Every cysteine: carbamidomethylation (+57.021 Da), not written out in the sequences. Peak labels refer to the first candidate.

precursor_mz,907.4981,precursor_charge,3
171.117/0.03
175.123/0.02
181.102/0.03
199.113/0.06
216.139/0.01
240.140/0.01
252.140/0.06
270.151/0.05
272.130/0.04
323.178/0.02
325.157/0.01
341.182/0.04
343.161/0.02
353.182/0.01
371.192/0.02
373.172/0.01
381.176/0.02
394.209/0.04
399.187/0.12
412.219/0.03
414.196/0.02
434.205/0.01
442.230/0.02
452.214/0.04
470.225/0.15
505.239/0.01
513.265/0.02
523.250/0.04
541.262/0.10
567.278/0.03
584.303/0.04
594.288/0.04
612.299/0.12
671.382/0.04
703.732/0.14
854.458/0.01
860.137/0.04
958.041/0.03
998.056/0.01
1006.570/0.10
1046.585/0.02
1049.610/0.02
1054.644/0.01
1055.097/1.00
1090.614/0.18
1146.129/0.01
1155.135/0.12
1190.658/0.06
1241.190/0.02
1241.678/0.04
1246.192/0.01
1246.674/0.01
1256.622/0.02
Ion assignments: 1049.610 (y(10)), 958.041 (y(18)++), 1006.570 (y(19)++ +P), 1055.097 (y(20)++ +P), 1090.614 (y(21)++ +A), 1155.135 (y(22)++ +E), 1190.658 (y(23)++ +A), 860.137 (y(25)+++ +PT), 341.182 (b(4)), 412.219 (b(5) +A), 541.262 (b(6) +E), 612.299 (b(7) +A), 998.056 (y(19)-NH3++), 1046.585 (y(20)-NH3++), 1146.129 (y(22)-H2O++), 394.209 (b(5)-H2O), 523.250 (b(6)-H2O), 594.288 (b(7)-H2O), 513.265 (a(6)), 584.303 (a(7)), 353.182 (PSPA internal), 373.172 (TAEA internal), 399.187 (PTAE internal), 452.214 (PEPQ internal), 470.225 (PTAEA internal), 567.278 (PTAEAP internal)
Best candidate: AAPTAEAPPPSVVTRPEPQALPSPAIR (0.90)
Bonds covered: 8 of 26; From protein: Probable ATP-dependent RNA helicase DDX17 (DDX17, Q92841)

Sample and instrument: The sample comes from Homo sapiens. Ions fragmented via HCD.